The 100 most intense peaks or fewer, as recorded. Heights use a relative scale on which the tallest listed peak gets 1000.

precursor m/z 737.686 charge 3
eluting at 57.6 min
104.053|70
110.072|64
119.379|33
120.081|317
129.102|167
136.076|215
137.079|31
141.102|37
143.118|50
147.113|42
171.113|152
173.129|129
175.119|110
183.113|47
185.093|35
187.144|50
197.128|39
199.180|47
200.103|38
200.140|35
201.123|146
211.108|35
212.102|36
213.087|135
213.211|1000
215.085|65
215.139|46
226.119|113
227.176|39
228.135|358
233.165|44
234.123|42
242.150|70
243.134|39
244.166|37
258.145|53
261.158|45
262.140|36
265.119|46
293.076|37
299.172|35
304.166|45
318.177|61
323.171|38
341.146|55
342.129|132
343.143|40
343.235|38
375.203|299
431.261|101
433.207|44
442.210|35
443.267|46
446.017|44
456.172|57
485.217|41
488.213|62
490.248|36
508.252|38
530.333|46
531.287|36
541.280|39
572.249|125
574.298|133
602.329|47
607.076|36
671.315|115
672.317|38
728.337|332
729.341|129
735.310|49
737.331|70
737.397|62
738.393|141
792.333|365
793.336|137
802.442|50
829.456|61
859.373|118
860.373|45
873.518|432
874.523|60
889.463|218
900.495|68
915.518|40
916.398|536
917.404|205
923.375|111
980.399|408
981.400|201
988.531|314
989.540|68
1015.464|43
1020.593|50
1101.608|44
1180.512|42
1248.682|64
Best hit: VAAQGFVVGAMTVGMGYSM(ox)YR
Probability: 0.99
Modifications: oxidation on M19
Formula: C97H151N25O28S3
Theoretical neutral mass: 2210.0323 Da
Backbone bonds with an ion: 13 of 20
Source protein: HIG1 domain family member 1A, mitochondrial (HIGD1A, Q9Y241)
Location: 65-85
Organism: Homo sapiens
Measured neutral mass: 2210.036 Da
Order not shown by the fragments: V1-A2, Q4-F6, V7-G9, T12-V13, M19-Y20
What each peak is: {"175.119": "y1 +R", "485.217": "y3 +M(ox)Y", "572.249": "y4 +S", "735.310": "y5 +Y", "792.333": "y6 +G", "923.375": "y7 +M", "980.399": "y8 +G", "1180.512": "y10 +TV", "171.113": "b2 +VA", "242.150": "b3 +A", "574.298": "b6 +QGF", "829.456": "b9 +VVG", "900.495": "b10 +A", "508.252": "y4-CH4SO", "671.315": "y5-CH4SO", "728.337": "y6-CH4SO", "859.373": "y7-CH4SO", "916.398": "y8-CH4SO", "1015.464": "y9-CH4SO", "143.118": "a2", "228.135": "internal VGA", "258.145": "internal TVG", "304.166": "internal GFV", "104.053": "imm. M", "120.081": "imm. F", "136.076": "imm. Y", "137.079": "imm. Y 13C", "672.317": "y5-CH4SO 13C", "729.341": "y6-CH4SO 13C", "793.336": "y6 13C", "860.373": "y7-CH4SO 13C", "917.404": "y8-CH4SO 13C", "981.400": "y8 13C"}
Probable second peptide in the scan: DPENFPFVVLGNK (2+), giving y1 147.113, b2 213.087, y3 318.177, b3 342.129, y4 431.261, b4 456.172, y5 530.333, y8 873.518, y9 1020.593

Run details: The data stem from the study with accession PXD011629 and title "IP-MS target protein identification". Antibody cross-linked to CNBr-activated Sepharose 4B, pull-down from membrane or nuclear extracts; target band excised from Coomassie-stained SDS-PAGE, in-gel digested; LC-MS/MS on Q Exactive or LTQ Orbitrap Velos. Recorded for this sample: material: SDS-PAGE gel band of immunoprecipitate; treatment: immunoprecipitation with monoclonal antibody; extract: antibody pull-down, in-gel digest. Proteins were subjected to digestion with trypsin. Fragmented by HCD.